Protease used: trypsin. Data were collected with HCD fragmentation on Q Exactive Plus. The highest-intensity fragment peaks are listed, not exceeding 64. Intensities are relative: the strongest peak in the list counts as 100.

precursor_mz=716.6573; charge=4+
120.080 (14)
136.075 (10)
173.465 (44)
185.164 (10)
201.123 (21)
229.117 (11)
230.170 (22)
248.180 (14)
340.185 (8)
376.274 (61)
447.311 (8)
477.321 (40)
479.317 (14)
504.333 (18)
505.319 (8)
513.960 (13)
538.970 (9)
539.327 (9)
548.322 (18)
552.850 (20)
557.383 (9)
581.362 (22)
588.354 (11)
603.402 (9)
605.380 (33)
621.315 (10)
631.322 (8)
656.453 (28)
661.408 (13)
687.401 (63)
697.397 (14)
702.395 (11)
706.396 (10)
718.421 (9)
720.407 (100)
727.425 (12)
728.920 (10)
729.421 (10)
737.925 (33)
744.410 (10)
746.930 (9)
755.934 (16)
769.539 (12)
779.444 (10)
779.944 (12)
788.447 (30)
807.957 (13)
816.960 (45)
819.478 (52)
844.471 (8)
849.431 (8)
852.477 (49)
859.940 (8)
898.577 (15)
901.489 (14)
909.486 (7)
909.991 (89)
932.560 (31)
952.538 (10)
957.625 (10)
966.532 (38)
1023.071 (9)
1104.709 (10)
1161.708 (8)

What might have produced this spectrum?
(tmt)-K(tmt)IWAFGPDTTGAN(deam)LLVDQTK(tmt) (confident)

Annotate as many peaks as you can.
ion	m/z
F immonium	120.08
internal N(deam)L-CO	201.12
internal N(deam)L	229.12
cleaved tag	230.17
y1	376.27
y2	477.32
b4++	479.32
b5++	552.85
b6++	581.36
y3-NH3	588.35
y3	605.38
b8++	687.40
y4-H2O	702.40
y4	720.41
b9-H2O++	728.92
b9-H2O++ isotope	729.42
b9++	737.93
b10-H2O++	779.44
b10-H2O++ isotope	779.94
b10++	788.45
b11-H2O++	807.96
b11++	816.96
y5	819.48
b12++	852.48
b13++	909.99
y6	932.56
b4	957.63
b14++	966.53
b15++	1023.07
b6	1161.71

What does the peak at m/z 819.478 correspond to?
Ion: y5. m/z: 819.478. Corresponds to the last 5 residues (VDQTK), charge 1+.

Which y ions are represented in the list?
y1, y2, y3, y4, y5 and y6.